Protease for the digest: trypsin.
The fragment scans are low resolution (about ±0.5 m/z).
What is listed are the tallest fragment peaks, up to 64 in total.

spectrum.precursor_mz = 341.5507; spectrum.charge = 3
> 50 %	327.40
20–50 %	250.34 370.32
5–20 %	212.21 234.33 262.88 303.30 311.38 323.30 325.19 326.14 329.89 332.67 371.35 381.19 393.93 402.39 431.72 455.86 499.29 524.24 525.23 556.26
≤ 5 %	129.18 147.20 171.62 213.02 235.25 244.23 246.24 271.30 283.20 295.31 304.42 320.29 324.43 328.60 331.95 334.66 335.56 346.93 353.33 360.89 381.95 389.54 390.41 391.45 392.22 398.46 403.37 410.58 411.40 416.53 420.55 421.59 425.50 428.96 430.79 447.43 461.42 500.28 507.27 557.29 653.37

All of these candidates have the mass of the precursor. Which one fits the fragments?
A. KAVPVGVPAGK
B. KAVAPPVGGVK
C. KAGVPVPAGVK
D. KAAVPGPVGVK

KAAVPGPVGVK, candidate D.

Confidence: 99%
Assigned peaks: y1+ 147.20, b5++ 234.33, y2+ 246.24, y5++ 250.34, b6++ 262.88, b3+ 271.30, y3+ 303.30, y7++ 327.40, b4+ 370.32, b4+ isotope 371.35, y4+ 402.39, y5+ 499.29, y5+ isotope 500.28, b6+ 524.24, b6+ isotope 525.23, y6+ 556.26, y6+ isotope 557.29, y7+ 653.37